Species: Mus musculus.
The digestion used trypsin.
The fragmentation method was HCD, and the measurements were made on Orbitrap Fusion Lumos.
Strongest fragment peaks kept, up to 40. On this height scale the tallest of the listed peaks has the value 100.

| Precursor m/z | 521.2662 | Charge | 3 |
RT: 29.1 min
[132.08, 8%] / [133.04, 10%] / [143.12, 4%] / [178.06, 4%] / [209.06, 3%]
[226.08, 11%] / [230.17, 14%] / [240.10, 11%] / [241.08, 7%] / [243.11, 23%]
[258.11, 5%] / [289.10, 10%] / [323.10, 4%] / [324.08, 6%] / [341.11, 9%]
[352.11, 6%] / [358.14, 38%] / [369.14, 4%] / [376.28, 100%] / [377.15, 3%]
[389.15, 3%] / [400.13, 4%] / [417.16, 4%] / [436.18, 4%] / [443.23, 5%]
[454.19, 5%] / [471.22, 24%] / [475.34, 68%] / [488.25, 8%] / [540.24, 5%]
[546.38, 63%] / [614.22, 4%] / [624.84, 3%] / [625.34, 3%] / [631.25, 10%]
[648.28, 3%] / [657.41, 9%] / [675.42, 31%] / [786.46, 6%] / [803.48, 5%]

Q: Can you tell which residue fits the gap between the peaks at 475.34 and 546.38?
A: The gap equals 71.04 and corresponds to alanine (A), which has a residue mass of 71.04.

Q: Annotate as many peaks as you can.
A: 376.28 y1, 475.34 y2, 546.38 y3, 675.42 y4, 803.48 y5, 243.11 b2, 358.14 b3, 471.22 b4, 631.25 b5, 657.41 y4-H2O, 786.46 y5-NH3, 226.08 b2-NH3, 341.11 b3-NH3, 454.19 b4-NH3, 614.22 b5-NH3, 443.23 a4, 240.10 internal QE-H2O, 258.11 internal QE, 289.10 internal C[+57.0215]Q, 389.15 internal DLC[+57.0215], 417.16 internal C[+57.0215]QQ, 133.04 C(cam) immonium, 230.17 whole tag

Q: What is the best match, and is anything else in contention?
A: NQDLC[+57.0215]QQEAVK[+229.1629]
Assignment confidence: firm, 99%

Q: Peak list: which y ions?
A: y1, y2, y3, y4 and y5.